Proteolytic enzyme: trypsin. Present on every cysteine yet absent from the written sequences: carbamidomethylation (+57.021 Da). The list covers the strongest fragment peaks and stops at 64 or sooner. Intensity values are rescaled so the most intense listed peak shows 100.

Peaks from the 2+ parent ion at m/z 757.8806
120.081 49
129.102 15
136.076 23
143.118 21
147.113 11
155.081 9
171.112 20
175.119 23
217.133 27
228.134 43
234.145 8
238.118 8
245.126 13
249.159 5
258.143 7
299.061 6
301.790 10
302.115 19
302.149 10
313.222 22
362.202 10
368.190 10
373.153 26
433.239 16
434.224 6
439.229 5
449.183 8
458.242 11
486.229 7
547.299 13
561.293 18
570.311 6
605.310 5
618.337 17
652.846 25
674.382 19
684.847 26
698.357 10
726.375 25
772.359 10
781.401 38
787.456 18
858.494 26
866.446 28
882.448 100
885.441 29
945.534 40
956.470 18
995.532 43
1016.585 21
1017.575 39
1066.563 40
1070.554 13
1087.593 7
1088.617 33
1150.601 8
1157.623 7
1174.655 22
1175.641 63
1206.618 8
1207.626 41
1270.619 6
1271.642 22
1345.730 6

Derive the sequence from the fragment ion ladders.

The precursor, m/z 757.8806 with charge state 2+, has neutral mass 1513.747 Da.

Starting from water plus a proton (19.018), the y series reads from the C-terminus:
y1 175.119: +156.101 = R
y3 434.224: +259.105 = a gap (could be C(+57.02) + V, or M + Q, in either order)
y4 547.299: +113.075 = L/I
y5 618.337: +71.038 = A
y6 781.401: +163.064 = Y
y7 882.448: +101.047 = T
y8 995.532: +113.084 = L/I
y9 1066.563: +71.031 = A
y11 1270.619: +204.056 = a gap (could be G + M(+15.99), in either order)
Intact peptide (MH+) less the final y ion: 244.13 = a gap (could be F + P, or L/I + M, in either order)

b series, N-terminal residue first, counted from a proton (1.007):
b2 245.126: +244.119 = a gap (could be F + P, or L/I + M, in either order)
b3 302.149: +57.023 = G
b4 449.183: +147.034 = M(+15.99)

Sequence with mass gaps: [244.119]GM(+15.99)ALTYAL[259.105]R. L is written for L/I.

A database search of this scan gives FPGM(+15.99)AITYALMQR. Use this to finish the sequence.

Gap 244.119 -> FP (244.121)
Gap 259.105 -> MQ (259.099)
The whole peptide comes to 1513.742 Da, against 1513.747 measured.

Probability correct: 99%
Fragment ions: F immonium (120.081); Y immonium (136.076); y1 (175.119); a2 (217.133); b2 (245.126); internal PGM(+15.99) (302.115); b3 (302.149); internal PGM(+15.99)A (373.153); y3 (434.224); b4 (449.183); y4 (547.299); y5 (618.337); y6 (781.401); y7 (882.448); y8 (995.532); y9 (1066.563); y11-CH4SO (1206.618); y11 (1270.619)
Further peaks fit a co-eluting peptide: GLGLSAASALLQAGASK, 2+, precursor 757.93. Ions: y1 (147.113); b2 (171.112); b3 (228.134); y2 (234.145); y4 (362.202); y5 (433.239); y6 (561.293); y7 (674.382); y10 (945.534)